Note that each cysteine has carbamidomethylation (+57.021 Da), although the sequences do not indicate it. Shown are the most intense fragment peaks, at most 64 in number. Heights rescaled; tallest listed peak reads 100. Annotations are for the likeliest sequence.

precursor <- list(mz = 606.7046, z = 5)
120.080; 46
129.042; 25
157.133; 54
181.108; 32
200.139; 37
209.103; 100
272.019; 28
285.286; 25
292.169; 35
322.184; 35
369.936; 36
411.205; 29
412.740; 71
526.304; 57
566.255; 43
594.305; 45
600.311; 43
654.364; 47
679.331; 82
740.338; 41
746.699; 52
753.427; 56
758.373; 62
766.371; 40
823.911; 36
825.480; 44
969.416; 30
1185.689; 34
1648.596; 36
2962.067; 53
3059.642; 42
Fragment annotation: 292.17 -> y5^2; 654.36 -> y6 +A; 753.43 -> y7 +V; 412.74 -> y8^2 +A; 526.30 -> y10^2 +NL; 746.70 -> y20^3; 209.10 -> b2 +AH; 322.18 -> b3 +I; 566.26 -> b5 +ED; 679.33 -> b6 +L; 758.37 -> b13^2; 181.11 -> a2
Best hit: AHIEDLLAEHKEEMNAM(ox)NLAVAHSLAR - 50%; AHIEDLLAEHKEEM(ox)NAMNLAVAHSLAR - 40%
Localization is not certain.
Source protein: Nop domain-containing protein (nol-58, O45012)
Precursor neutral mass: 3028.487 Da

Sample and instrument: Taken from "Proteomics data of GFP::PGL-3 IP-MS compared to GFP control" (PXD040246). The origin of the sample is Caenorhabditis elegans. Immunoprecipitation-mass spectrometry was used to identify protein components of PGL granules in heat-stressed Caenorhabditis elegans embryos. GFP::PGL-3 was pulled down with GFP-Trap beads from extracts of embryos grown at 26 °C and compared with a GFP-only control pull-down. Conditions of this sample: material: embryos; treatment: heat stress (26 °C); extract: GFP-Trap immunoprecipitation. Protease used: trypsin. The peptide ions were fragmented by HCD; the mass spectrometer was Orbitrap Exploris 480.